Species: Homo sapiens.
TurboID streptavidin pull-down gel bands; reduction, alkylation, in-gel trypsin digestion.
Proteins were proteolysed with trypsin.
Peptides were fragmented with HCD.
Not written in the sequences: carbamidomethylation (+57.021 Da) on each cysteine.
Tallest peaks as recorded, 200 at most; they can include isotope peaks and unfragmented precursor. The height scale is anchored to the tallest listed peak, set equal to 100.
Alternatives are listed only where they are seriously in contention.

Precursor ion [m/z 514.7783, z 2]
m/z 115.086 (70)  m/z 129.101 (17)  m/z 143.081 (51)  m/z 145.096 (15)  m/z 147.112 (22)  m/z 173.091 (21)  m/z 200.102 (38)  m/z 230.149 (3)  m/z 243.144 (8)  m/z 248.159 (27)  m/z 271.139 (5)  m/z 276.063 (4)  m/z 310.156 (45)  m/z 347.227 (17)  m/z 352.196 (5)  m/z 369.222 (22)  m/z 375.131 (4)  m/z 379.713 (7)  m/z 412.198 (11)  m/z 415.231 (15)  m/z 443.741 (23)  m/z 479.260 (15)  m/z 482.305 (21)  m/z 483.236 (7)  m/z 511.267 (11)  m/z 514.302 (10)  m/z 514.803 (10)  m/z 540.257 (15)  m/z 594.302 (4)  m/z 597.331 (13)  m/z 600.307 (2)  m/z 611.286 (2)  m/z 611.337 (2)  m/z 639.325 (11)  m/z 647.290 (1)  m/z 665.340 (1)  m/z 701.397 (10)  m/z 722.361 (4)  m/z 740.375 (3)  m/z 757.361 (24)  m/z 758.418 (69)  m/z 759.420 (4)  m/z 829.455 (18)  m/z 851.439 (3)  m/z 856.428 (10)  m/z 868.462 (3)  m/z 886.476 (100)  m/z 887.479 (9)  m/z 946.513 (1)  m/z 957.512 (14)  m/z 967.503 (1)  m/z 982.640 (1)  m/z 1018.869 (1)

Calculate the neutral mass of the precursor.
1027.542 Da = 2 × (m/z − 1.00728).

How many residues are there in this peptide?
Length: 9 residues.

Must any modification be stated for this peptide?
The answer is yes: biotinylation on K6.

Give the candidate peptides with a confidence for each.
AAGAGK(bio)VTK, 90%

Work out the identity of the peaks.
[(115.086, "a2"), (129.101, "y1-H2O"), (143.081, "b2"), (147.112, "y1"), (200.102, "b3"), (230.149, "y2-H2O"), (243.144, "a4"), (248.159, "y2"), (271.139, "b4"), (347.227, "y3"), (379.713, "y5++"), (412.198, "GK(bio) internal"), (415.231, "y6++"), (443.741, "y7++"), (479.260, "y8++"), (483.236, "AGK(bio) internal"), (511.267, "GK(bio)V internal"), (540.257, "GAGK(bio) internal"), (701.397, "y4"), (758.418, "y5"), (759.420, "y5 M+1"), (829.455, "y6"), (868.462, "y7-H2O"), (886.476, "y7"), (887.479, "y7 M+1"), (957.512, "y8")]

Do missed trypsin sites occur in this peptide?
The peptide contains none.

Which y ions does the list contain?
y1, y2, y3, y4, y5, y6, y7 and y8.

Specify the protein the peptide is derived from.
Elongation factor 1-alpha 1 (EEF1A1, P68104), residues 445 to 453 (other genes whose proteins hold it: 1).